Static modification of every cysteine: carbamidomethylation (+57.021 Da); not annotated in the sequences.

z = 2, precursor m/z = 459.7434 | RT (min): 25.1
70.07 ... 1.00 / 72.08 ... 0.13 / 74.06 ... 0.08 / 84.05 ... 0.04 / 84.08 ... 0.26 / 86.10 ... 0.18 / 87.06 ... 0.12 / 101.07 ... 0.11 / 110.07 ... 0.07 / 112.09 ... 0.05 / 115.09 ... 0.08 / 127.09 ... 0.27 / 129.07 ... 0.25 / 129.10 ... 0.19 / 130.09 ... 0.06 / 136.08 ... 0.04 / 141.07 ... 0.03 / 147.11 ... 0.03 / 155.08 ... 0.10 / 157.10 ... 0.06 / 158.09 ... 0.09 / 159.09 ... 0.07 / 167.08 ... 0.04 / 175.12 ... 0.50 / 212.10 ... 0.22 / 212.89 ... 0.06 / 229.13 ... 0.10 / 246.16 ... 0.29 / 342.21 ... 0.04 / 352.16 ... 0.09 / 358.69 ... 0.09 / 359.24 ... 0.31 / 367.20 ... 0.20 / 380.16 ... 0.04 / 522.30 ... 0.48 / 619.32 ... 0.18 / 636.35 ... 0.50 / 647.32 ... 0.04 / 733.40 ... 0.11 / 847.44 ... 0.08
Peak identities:
m/z 70.07: P immonium
m/z 86.10: L/I immonium
m/z 87.06: N immonium
m/z 101.07: a2
m/z 112.09: R-NH3 immonium
m/z 127.09: internal GP-CO
m/z 129.07: b2
m/z 136.08: Y immonium
m/z 155.08: internal GP
m/z 158.09: a3
m/z 175.12: y1
m/z 212.10: internal PN
m/z 229.13: y2-NH3
m/z 246.16: y2
m/z 342.21: y3-NH3
m/z 358.69: y6-NH3++
m/z 359.24: y3
m/z 367.20: y6++
m/z 380.16: b5-NH3
m/z 522.30: y4
m/z 619.32: y5-NH3
m/z 636.35: y5
m/z 733.40: y6
m/z 847.44: y8
ID: AGGPNYLAR
ID confidence: near certain, 99%
PTMs: none
Molecular formula: C40H63N13O12
Monoisotopic mass: 917.4719 Da
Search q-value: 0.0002
Neutral mass: 917.472 Da
Residues whose order the peaks leave open: none

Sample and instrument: Sample origin: Hyphomicrobium sp. MC8b. Sample details: strain: MC8b; material: cells; medium: mineral minimal medium; time: exponential phase; genome: PRJEB40967. Digest: trypsin. Mass spectrometer: Q Exactive HF.